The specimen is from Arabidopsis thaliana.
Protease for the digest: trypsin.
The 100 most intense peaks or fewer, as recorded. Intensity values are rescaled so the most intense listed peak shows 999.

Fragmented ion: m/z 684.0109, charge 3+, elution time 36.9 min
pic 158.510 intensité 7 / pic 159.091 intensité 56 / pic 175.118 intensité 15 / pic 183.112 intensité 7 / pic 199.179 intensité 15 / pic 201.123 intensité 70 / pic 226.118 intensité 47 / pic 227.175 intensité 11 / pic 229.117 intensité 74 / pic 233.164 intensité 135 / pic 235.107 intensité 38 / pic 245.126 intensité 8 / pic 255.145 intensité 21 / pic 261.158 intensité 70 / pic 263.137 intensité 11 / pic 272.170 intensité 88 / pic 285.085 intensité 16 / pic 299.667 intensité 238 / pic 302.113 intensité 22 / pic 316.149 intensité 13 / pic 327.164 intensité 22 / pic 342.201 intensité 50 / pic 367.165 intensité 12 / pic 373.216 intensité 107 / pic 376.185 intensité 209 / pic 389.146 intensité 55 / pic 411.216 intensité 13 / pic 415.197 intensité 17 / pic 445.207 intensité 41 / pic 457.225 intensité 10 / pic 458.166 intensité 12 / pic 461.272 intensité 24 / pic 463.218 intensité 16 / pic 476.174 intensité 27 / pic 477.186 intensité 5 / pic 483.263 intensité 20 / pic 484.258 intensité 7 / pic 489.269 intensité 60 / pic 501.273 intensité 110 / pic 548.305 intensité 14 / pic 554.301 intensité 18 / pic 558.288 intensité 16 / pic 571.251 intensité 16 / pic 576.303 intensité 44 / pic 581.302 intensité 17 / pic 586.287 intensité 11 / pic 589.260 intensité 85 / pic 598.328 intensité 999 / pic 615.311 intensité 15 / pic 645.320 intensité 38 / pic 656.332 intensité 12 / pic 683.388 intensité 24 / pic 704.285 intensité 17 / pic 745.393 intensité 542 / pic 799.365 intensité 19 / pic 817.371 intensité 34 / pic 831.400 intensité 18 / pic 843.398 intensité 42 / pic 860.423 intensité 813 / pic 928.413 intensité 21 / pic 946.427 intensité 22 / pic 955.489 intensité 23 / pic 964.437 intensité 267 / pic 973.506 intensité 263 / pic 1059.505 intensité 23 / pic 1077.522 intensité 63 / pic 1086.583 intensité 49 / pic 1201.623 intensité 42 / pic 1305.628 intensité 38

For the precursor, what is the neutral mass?
First m/z − 1.00728, then × 3: 2049.011 Da.

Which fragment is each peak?
175.118 is y1 +R | 272.170 is y2 +P | 373.216 is y3 +T | 501.273 is y4 +Q | 598.328 is y5 +P | 299.667 is y5^2+ | 745.393 is y6 +F | 860.423 is y7 +D | 973.506 is y8 +L | 1086.583 is y9 +L | 1201.623 is y10 +D | 261.158 is b2 +FL | 376.185 is b3 +D | 489.269 is b4 +L | 576.303 is b5 +S | 964.437 is b8 +SWD | 1077.522 is b9 +L | 1305.628 is b11 +LD | 255.145 is y2-NH3 | 483.263 is y4-H2O | 581.302 is y5-NH3 | 843.398 is y7-NH3 | 955.489 is y8-H2O | 558.288 is b5-H2O | 645.320 is b6-H2O | 831.400 is b7-H2O | 946.427 is b8-H2O | 1059.505 is b9-H2O | 233.164 is a2 | 461.272 is a4 | 548.305 is a5 | 183.112 is int(LS-H2O) | 199.179 is int(LL-CO) | 201.123 is int(LS) | 226.118 is int(PQ) | 227.175 is int(LL) | 229.117 is int(LD) | 245.126 is int(FP) | 302.113 is int(WD) | 316.149 is int(DLS) | 327.164 is int(PQT) | 342.201 is int(LDL) | 389.146 is int(SWD) | 415.197 is int(WDL) | 457.225 is int(DLLD) | 476.174 is int(SSWD) | 159.091 is Imm-W

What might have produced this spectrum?
FLDLSSWDLLDFPQTPR
Conf.: secure, 99%

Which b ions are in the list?
b2, b3, b4, b5, b8, b9 and b11.